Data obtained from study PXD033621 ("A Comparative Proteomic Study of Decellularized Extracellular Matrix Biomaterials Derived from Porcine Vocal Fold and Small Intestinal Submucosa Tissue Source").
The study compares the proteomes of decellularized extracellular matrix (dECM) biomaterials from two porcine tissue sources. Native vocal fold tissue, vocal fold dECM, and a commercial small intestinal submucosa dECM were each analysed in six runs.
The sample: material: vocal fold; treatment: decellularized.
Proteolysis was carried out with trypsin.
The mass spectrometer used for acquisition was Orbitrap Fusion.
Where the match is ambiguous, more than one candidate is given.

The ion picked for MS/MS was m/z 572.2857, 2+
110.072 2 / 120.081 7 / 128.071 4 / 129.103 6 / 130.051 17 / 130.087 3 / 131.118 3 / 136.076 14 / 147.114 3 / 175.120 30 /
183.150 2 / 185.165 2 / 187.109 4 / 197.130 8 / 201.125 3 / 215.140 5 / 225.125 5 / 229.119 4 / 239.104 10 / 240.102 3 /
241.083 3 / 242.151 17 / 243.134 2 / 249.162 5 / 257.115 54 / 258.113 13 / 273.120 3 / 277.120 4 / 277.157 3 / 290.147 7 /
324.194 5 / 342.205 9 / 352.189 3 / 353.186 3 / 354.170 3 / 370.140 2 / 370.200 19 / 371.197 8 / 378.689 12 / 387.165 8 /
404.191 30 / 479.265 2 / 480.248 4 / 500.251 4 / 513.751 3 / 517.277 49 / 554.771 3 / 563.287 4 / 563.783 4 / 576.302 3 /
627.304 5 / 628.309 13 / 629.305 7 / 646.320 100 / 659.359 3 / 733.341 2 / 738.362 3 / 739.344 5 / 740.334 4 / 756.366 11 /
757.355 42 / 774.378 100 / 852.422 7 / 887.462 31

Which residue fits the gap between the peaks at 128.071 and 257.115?
Delta = 129.044; match: glutamate (E) (residue mass 129.043).

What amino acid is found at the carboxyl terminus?
Arginine (R)

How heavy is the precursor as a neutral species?
Neutral mass: 1142.557 Da; formula: (m/z − 1.00728) × 2.

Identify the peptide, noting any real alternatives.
{"(+27.99)-VELQELNDR": "probable"}

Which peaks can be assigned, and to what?
128.071 [b(1)] | 175.120 [y(1)] | 215.140 [internal EL-CO] | 225.125 [internal EL-H2O] | 229.119 [a(2)] | 239.104 [b(2)-H2O] | 242.151 [internal LQ] | 243.134 [internal EL] | 257.115 [b(2)] | 273.120 [y(2)-NH3] | 290.147 [y(2)] | 342.205 [a(3)] | 352.189 [b(3)-H2O] | 353.186 [internal ELQ-H2O] | 370.200 [b(3)] | 371.197 [internal ELQ] | 378.689 [y(6)-H2O 2+] | 387.165 [y(3)-NH3] | 404.191 [y(3)] | 480.248 [b(4)-H2O] | 500.251 [y(4)-NH3] | 517.277 [y(4)] | 563.287 [prec-H2O 2+] | 627.304 [b(5)] | 628.309 [y(5)-H2O] | 646.320 [y(5)] | 756.366 [y(6)-H2O] | 757.355 [y(6)-NH3] | 774.378 [y(6)] | 887.462 [y(7)]

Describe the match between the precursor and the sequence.
The theoretical m/z is 572.2857, which gives an error of +0.1 ppm.